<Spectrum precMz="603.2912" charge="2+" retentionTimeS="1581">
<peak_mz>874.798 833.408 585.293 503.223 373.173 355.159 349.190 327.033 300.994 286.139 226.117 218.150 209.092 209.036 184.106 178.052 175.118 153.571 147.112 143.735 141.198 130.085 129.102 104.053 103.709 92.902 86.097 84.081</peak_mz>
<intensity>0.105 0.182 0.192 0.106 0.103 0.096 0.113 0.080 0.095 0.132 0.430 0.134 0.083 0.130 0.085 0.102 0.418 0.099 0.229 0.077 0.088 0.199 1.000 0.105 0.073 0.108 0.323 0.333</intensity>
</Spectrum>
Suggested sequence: DKEGDIAQMAK
Match confidence: 0.90
Molecular formula: C49H84N14O19S; Calculated mass: 1204.5758 Da; Precursor error: -6.6 ppm; Organism: Nitrospira moscoviensis
Ion assignments: 147.112 [y1+], 218.150 [y2+], 349.190 [y3+], 833.408 [y8+], 373.173 [b3+], 129.102 [y1-H2O+], 130.085 [y1-NH3+], 226.117 [b2-H2O+], 355.159 [b3-H2O+], 286.139 [int GDI], 84.081 [imm. K-NH3], 86.097 [imm. L/I], 104.053 [imm. M]

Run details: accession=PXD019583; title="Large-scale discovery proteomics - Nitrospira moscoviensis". organism=Nitrospira moscoviensis. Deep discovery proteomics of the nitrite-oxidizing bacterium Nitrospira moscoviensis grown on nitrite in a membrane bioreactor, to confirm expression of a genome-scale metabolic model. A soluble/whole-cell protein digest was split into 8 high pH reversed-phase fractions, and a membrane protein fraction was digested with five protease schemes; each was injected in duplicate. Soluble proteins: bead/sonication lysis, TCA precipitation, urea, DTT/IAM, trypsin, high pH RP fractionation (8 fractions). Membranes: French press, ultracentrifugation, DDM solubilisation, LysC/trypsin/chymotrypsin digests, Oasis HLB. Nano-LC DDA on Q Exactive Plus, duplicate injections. Sample details: run type: fraction series; strain: M-1; genome: NZ_CP011801.1; material: cells; medium: NOB mineral salts medium with nitrite; setting: membrane bioreactor, steady state; extract: soluble protein fraction, high pH reversed-phase fractionated; fraction: high pH fraction 2. Proteins were proteolysed with trypsin.